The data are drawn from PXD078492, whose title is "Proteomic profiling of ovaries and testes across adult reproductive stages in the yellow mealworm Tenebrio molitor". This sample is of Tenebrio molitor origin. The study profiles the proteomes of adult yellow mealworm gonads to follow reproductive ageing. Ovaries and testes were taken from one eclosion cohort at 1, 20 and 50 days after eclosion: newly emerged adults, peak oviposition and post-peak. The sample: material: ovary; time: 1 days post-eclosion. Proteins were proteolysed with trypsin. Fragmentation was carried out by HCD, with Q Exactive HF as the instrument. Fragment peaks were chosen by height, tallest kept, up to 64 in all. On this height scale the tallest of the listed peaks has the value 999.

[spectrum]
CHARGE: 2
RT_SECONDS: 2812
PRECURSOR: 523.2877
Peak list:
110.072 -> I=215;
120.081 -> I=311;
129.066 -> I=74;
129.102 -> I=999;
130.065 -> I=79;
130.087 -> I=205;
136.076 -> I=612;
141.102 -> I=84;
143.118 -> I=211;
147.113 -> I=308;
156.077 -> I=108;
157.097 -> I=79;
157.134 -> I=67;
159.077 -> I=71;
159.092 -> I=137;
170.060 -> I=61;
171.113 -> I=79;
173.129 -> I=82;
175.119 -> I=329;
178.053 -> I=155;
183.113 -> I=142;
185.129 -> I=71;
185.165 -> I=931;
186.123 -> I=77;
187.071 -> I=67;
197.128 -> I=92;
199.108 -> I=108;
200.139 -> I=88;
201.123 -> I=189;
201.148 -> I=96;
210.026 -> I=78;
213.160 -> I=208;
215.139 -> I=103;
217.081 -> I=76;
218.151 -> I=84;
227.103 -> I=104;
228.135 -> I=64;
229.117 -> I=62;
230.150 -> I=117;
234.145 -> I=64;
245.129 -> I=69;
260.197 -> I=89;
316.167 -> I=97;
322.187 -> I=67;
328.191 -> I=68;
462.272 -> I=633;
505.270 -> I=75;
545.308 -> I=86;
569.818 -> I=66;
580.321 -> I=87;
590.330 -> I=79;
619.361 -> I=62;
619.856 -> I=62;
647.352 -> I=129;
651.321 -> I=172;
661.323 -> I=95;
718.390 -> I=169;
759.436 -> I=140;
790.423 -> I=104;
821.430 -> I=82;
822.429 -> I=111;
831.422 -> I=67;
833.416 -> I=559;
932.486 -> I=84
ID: LVDAGQPFAK
Confidence: near certain
PTMs: none
Molecular formula: C48H76N12O14
Precursor error: +0.4 ppm
Share of listed intensity explained: 50%
Bond coverage: 8 of 9
From protein: Short/branched chain specific acyl-CoA dehydrogenase, mitochondrial (GEV33_007021, A0A8J6HBH8)
Protein positions: 347-356
Organism: Tenebrio molitor
Measured neutral mass: 1044.561 Da
Order taken from the database: P7-F8
Peak annotations: 120.08 (imm F), 129.10 (y1-H2O), 130.09 (y1-NH3), 147.11 (y1), 185.17 (a2), 200.14 (y2-H2O), 201.12 (y2-NH3), 213.16 (b2), 218.15 (y2), 316.17 (PFA internal), 328.19 (b3), 462.27 (y4), 590.33 (y5), 647.35 (y6), 718.39 (y7), 833.42 (y8), 932.49 (y9)